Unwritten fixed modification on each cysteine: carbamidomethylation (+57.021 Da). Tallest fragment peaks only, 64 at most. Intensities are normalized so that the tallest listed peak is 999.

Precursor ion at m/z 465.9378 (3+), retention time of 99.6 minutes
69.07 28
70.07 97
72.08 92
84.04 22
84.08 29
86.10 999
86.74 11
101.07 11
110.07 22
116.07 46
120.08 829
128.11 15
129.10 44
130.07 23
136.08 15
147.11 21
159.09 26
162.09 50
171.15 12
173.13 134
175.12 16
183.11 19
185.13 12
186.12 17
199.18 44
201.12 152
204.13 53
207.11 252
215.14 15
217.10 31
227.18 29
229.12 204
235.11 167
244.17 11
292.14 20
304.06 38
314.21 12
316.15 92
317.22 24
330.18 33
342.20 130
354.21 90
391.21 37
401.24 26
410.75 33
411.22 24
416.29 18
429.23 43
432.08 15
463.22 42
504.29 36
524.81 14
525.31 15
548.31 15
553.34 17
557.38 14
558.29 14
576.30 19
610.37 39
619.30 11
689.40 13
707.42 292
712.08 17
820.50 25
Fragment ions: y1 +K at 147.11, y2 +G at 204.13, y3 +L at 317.22, y4 +V at 416.29, y5 +H at 553.34, y6 +G at 610.37, y7 +P at 707.42, y7²⁺ at 354.21, y8 +L at 820.50, y8²⁺ at 410.75, y10²⁺ +DI at 524.81, b2 +FS at 235.11, b4 +ID at 463.22, b5 +I at 576.30, y1-H2O at 129.10, y2-H2O at 186.12, b2-H2O at 217.10, b3-H2O at 330.18, b5-H2O at 558.29, a2 at 207.11, a5 at 548.31, internal SI-CO at 173.13, internal SI-H2O at 183.11, internal IL-CO at 199.18, internal SI at 201.12, internal IL at 227.18, internal ID at 229.12, internal PGH at 292.14, internal SID at 316.15, internal IDI at 342.20, internal PGHV at 391.21, internal SIDI at 429.23, internal PGHVL at 504.29, imm. P at 70.07, imm. V at 72.08, imm. K-NH3 at 84.08, imm. L/I at 86.10, imm. H at 110.07, imm. F at 120.08, y10²⁺ isotope at 525.31
Best candidate: FSIDILPGHVLGK
Estimated confidence: 99%
PTMs: none
Theoretical neutral mass: 1394.7922 Da
Cleavages seen: 11 of 12
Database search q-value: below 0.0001
From protein: methionine--tRNA ligase (CNAG_01305, J9VK45)
Order taken from the database: F1-S2

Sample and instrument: The sample was taken from Cryptococcus neoformans VNI. Conditions of this sample: strain: clinical isolate 2807 (VNI); material: cytoplasmic protein extract of yeast cells; medium: minimal medium. The protease used was trypsin. Data were collected on Q Exactive HF.